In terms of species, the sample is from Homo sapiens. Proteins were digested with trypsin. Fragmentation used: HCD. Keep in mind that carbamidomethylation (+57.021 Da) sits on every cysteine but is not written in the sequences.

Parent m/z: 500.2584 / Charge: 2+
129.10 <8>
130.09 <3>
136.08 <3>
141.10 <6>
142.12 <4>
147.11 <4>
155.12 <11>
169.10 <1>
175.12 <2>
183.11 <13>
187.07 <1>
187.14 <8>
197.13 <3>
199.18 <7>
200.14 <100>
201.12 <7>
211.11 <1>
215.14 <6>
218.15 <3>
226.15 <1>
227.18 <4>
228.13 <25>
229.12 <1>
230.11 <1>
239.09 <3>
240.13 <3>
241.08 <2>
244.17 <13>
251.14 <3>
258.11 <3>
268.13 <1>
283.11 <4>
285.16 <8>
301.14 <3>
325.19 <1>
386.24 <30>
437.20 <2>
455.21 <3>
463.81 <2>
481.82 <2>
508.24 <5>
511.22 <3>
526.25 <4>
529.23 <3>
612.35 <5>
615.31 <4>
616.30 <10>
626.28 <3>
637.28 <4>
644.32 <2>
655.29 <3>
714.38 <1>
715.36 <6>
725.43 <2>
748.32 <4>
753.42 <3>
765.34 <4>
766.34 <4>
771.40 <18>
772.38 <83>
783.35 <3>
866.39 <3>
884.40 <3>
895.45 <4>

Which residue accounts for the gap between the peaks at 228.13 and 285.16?
For a gap of 57.03, the match is glycine (G), with residue mass 57.02.

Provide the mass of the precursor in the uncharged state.
From (m/z − 1.00728) × 2 we get 998.502 Da.

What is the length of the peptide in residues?
Residue count: 10.

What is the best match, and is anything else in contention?
* NIGVDN(deam)PAAK 99%

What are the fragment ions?
y1	147.11
y2	218.15
y4	386.24
y5++	251.14
y6	616.30
y7	715.36
y8	772.38
b2	228.13
b3	285.16
y1-H2O	129.10
y1-NH3	130.09
y2-NH3	201.12
b2-NH3	211.11
b3-NH3	268.13
b8-NH3	765.34
a2	200.14
internal PA-CO	141.10
internal PA	169.10
internal PAA	240.13

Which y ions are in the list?
y1, y2, y4, y5, y6, y7 and y8.

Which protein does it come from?
T-complex protein 1 subunit beta (CCT2, P78371), residues 73 to 82.